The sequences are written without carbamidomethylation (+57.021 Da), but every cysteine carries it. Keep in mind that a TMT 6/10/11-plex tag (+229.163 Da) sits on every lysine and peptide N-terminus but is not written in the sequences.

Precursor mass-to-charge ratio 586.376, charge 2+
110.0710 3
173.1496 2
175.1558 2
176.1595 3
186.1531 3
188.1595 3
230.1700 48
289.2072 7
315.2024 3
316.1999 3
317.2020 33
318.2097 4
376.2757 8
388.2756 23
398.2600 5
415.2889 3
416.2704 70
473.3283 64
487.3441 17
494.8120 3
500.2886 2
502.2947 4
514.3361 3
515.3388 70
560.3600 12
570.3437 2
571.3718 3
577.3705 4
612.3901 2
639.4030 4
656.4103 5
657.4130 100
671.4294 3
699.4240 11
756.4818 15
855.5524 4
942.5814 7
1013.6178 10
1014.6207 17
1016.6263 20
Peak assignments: 376.2757: y1; 473.3283: y2; 560.3600: y3; 657.4130: y4; 515.3388: b3; 612.3901: b4; 699.4240: b5; 639.4030: y4-H2O; 487.3441: a3; 671.4294: a5; 577.3705: parent-H2O²⁺; 230.1700: cleaved tag
Possible identities: {"TLAPSPK": "likely, 80%"}

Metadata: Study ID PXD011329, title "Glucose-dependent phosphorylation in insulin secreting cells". Organism: Rattus norvegicus. The sample: strain: INS-1E; material: cell lysate; medium: Krebs-Ringer bicarbonate HEPES buffer; multiplexed conditions: high glucose 16.7 mM and low glucose 2.5 mM at 5, 30 and 60 min. Proteins were digested with trypsin. Spectrometer: LTQ Orbitrap Elite.